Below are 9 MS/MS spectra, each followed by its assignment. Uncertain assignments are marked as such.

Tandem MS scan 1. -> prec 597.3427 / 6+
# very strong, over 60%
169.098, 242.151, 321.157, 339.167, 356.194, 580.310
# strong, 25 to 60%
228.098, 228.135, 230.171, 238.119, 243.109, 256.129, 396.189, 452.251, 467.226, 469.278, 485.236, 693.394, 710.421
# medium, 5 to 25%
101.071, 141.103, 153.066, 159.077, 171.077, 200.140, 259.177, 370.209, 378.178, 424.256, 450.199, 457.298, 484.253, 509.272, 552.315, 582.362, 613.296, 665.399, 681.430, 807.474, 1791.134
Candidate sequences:
- [TMT6plex]-VQVM[Oxidation]GK[TMT6plex]VPTISINK[TMT6plex]TDGC[Carbamidomethyl]HAYLSK[TMT6plex] (tentative, 60%)
Explained peaks: 101.071 is imm(Q), 230.171 is whole tag, 457.298 is b2

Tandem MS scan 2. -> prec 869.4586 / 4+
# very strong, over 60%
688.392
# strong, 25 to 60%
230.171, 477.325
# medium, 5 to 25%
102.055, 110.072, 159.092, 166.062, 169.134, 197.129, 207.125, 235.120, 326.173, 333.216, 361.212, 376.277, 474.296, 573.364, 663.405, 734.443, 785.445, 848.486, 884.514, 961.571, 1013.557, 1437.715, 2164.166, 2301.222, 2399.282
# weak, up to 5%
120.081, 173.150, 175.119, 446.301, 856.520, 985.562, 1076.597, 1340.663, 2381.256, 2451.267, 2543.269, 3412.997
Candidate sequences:
- [TMT6plex]-MIVDPVEPHGEM[Oxidation]K[TMT6plex]FQWDLNAWTK[TMT6plex] (confident, 98%)
Modified residues: a TMT 6/10/11-plex tag on the N-terminus, oxidation on M12, a TMT 6/10/11-plex tag on K13 and a TMT 6/10/11-plex tag on K23; Intensity explained: 91%
Explained peaks: 102.055 is imm(E), 110.072 is imm(H), 120.081 is imm(F), 159.092 is imm(W), 169.134 is PV-CO internal, 197.129 is PV internal, 207.125 is PH-CO internal, 230.171 is whole tag, 235.120 is PH internal, 326.173 is PVE internal, 333.216 is a1, 361.212 is b1, 376.277 is y1, 446.301 is a2, 474.296 is b2, 477.325 is y2, 573.364 is b3, 663.405 is y3, 688.392 is b4, 734.443 is y4, 785.445 is b5, 848.486 is y5, 856.520 is a6, 884.514 is b6, 961.571 is y6, 985.562 is a7, 1013.557 is b7, 1076.597 is y7, 2164.166 is y14-CH4SO, 2301.222 is y15-CH4SO

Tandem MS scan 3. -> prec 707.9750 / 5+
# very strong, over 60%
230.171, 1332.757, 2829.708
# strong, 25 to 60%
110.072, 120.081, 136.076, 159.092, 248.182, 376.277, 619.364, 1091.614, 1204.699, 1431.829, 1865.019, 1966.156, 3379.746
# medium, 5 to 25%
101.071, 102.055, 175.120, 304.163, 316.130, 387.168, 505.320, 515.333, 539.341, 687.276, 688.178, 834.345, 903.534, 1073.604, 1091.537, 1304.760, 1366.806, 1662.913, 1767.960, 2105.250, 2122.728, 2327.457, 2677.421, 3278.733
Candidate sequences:
- [TMT6plex]-SGK[TMT6plex]GDSTLQVSSGLNENLTVNGGGWNEK[TMT6plex] (fairly confident, 90%)
Modified residues: a TMT 6/10/11-plex tag on the N-terminus, a TMT 6/10/11-plex tag on K3 and a TMT 6/10/11-plex tag on K28; Intensity explained: 44%
Explained peaks: 101.071 is imm(Q), 102.055 is imm(E), 159.092 is imm(W), 230.171 is whole tag, 376.277 is y1, 505.320 is y2, 619.364 is y3, 903.534 is b5, 1073.604 is b7-H2O, 1091.614 is b7, 1204.699 is b8, 1304.760 is a9, 1332.757 is b9, 1431.829 is b10, 1662.913 is b13

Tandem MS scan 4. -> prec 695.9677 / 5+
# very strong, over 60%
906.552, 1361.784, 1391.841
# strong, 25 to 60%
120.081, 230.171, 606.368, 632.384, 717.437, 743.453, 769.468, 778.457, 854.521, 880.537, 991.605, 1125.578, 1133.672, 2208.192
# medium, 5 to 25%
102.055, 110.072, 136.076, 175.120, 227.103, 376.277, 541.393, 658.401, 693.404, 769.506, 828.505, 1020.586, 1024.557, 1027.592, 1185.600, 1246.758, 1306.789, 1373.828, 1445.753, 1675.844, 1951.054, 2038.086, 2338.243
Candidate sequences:
- [TMT6plex]-FNRYPLIIDPSGQATEFIMNEYK[TMT6plex]DR (tentative, 60%)
Explained peaks: 102.055 is imm(E), 120.081 is imm(F), 136.076 is imm(Y), 175.120 is y1, 230.171 is whole tag, 1020.586 is b6, 1133.672 is b7, 1246.758 is b8, 1361.784 is b9

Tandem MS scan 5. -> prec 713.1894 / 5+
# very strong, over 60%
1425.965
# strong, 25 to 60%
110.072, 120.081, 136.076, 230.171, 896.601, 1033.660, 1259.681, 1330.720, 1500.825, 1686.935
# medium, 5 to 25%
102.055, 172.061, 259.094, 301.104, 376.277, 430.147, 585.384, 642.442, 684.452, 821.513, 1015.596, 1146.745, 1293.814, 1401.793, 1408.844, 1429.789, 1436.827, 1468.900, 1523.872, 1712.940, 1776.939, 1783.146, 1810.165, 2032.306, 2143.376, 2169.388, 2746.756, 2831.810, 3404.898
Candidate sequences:
- [TMT6plex]-LELVHHGPM[Oxidation]AVAFEVYDDFLHYK[TMT6plex]K[TMT6plex] (confident, 99%)
Modified residues: a TMT 6/10/11-plex tag on the N-terminus, oxidation on M9, a TMT 6/10/11-plex tag on K23 and a TMT 6/10/11-plex tag on K24; Intensity explained: 66%
Explained peaks: 102.055 is imm(E), 110.072 is imm(H), 120.081 is imm(F), 136.076 is imm(Y), 230.171 is whole tag, 376.277 is y1, 585.384 is b3, 684.452 is b4, 821.513 is b5, 896.601 is y3, 1015.596 is b7, 1033.660 is y4, 1146.745 is y5, 1259.681 is b9, 1293.814 is y6, 1330.720 is b10, 1401.793 is a11, 1408.844 is y7, 1429.789 is b11, 1436.827 is b12-CH4SO, 1500.825 is b12, 1523.872 is y8, 1686.935 is y9, 1712.940 is b14-CH4SO, 1776.939 is b14

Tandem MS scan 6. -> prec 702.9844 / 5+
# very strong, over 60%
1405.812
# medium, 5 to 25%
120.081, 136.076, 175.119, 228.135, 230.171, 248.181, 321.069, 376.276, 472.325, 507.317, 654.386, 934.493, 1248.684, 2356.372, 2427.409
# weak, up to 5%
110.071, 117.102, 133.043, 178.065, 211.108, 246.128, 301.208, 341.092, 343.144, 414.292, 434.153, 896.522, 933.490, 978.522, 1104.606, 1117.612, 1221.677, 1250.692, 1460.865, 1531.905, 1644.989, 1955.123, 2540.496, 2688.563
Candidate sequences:
- [TMT6plex]-VQC[Carbamidomethyl]C[Carbamidomethyl]LYFIAPSGHGLK[TMT6plex]PLDIEFMK[TMT6plex] (fairly confident, 90%)
Modified residues: a TMT 6/10/11-plex tag on the N-terminus, carbamidomethylation on C3, carbamidomethylation on C4, a TMT 6/10/11-plex tag on K16 and a TMT 6/10/11-plex tag on K24; Intensity explained: 26%
Explained peaks: 110.071 is imm(H), 120.081 is imm(F), 133.043 is imm(C(cam)), 136.076 is imm(Y), 230.171 is whole tag, 376.276 is y1, 434.153 is C[Carbamidomethyl]C[Carbamidomethyl]L internal, 507.317 is y2, 654.386 is y3, 1221.677 is y8, 1250.692 is b18 2+

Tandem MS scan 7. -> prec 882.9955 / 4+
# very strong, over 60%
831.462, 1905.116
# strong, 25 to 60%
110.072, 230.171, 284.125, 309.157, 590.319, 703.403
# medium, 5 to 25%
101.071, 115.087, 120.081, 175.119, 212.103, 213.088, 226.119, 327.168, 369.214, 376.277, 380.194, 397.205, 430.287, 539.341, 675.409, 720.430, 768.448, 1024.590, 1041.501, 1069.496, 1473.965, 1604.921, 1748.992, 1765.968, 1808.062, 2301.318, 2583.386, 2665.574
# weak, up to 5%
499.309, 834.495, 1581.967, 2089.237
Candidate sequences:
- [TMT6plex]-SLC[Carbamidomethyl]IQPQTAPDALPPEK[TMT6plex]TLELTQYK[TMT6plex] (confident, 99%)
Modified residues: a TMT 6/10/11-plex tag on the N-terminus, carbamidomethylation on C3, a TMT 6/10/11-plex tag on K17 and a TMT 6/10/11-plex tag on K25; Intensity explained: 74%
Explained peaks: 101.071 is imm(Q), 213.088 is PD internal, 226.119 is QP internal, 230.171 is whole tag, 284.125 is APD internal, 309.157 is PQT-H2O internal, 327.168 is PQT internal, 376.277 is y1, 430.287 is b2, 539.341 is y2, 590.319 is b3, 675.409 is a4, 703.403 is b4, 768.448 is y4, 831.462 is b5, 1581.967 is y9, 1808.062 is y11, 1905.116 is y12, 2089.237 is y14, 2301.318 is y16

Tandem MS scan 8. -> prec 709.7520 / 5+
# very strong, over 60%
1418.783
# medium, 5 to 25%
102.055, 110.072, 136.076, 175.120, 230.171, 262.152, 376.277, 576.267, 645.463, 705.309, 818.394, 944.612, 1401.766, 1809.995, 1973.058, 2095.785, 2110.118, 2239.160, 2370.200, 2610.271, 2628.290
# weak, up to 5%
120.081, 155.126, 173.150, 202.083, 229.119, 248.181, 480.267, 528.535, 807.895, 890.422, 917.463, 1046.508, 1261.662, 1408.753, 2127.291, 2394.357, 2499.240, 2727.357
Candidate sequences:
- [TMT6plex]-AC[Carbamidomethyl]DELVEEMEHYGK[TMT6plex]WSGGK[TMT6plex]HHDSR (confident, 99%)
Modified residues: a TMT 6/10/11-plex tag on the N-terminus, carbamidomethylation on C2, a TMT 6/10/11-plex tag on K14 and a TMT 6/10/11-plex tag on K19; Intensity explained: 54%
Explained peaks: 102.055 is imm(E), 110.072 is imm(H), 136.076 is imm(Y), 175.120 is y1, 202.083 is SGG internal, 229.119 is VE internal, 230.171 is whole tag, 262.152 is y2, 576.267 is b3, 705.309 is b4, 818.394 is b5, 917.463 is b6, 1046.508 is b7, 1809.995 is y12, 1973.058 is y13, 2110.118 is y14, 2239.160 is y15, 2370.200 is y16, 2499.240 is y17, 2610.271 is y18-H2O, 2628.290 is y18, 2727.357 is y19

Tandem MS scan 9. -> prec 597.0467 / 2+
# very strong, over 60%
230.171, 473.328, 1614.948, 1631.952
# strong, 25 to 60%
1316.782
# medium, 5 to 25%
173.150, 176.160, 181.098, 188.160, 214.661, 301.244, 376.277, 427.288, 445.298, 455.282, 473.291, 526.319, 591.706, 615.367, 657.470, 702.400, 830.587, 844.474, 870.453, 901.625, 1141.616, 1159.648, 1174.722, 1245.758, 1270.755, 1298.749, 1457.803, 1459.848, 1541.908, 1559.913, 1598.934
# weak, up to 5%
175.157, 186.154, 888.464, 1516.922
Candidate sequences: unknown

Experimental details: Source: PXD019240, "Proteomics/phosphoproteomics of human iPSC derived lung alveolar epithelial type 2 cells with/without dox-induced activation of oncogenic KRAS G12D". Species: Homo sapiens. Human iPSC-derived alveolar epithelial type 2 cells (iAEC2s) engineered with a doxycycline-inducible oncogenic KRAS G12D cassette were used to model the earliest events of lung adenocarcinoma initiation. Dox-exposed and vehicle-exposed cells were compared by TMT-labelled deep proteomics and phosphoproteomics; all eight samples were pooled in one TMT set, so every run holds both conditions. Digestion enzyme: trypsin. These spectra were measured on Q Exactive HF-X. The software merged each recognised isotope cluster into one peak at charge 1.